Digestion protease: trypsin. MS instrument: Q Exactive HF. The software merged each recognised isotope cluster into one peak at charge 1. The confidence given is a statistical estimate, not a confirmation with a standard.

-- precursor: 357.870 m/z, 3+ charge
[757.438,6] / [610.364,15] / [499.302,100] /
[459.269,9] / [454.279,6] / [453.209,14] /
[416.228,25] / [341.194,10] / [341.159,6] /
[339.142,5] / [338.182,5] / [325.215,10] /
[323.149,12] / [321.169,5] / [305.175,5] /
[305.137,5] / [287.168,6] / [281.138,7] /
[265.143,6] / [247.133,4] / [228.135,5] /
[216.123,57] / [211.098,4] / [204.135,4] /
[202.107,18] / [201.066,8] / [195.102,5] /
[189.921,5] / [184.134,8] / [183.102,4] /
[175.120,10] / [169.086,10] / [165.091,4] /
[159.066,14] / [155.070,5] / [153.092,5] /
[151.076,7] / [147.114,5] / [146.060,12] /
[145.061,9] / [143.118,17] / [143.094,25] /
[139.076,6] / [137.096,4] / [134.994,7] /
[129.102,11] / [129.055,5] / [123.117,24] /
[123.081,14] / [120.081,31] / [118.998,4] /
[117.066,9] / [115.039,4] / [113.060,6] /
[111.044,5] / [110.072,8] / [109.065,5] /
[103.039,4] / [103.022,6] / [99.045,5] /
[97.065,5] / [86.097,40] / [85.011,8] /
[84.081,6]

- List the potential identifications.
  SGGIFGVLHGK
Chance of being right: 99%
Close rivals: none

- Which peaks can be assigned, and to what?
  86.097 (L/I immonium); 120.081 (F immonium); 610.364 (y6); 129.102 (y1-H2O); 341.194 (y3); 145.061 (b2); 117.066 (a2); 110.072 (H immonium); 757.438 (y7); 454.279 (y4); 84.081 (K-NH3 immonium); 147.114 (y1); 228.135 (int. GGI); 204.135 (y2)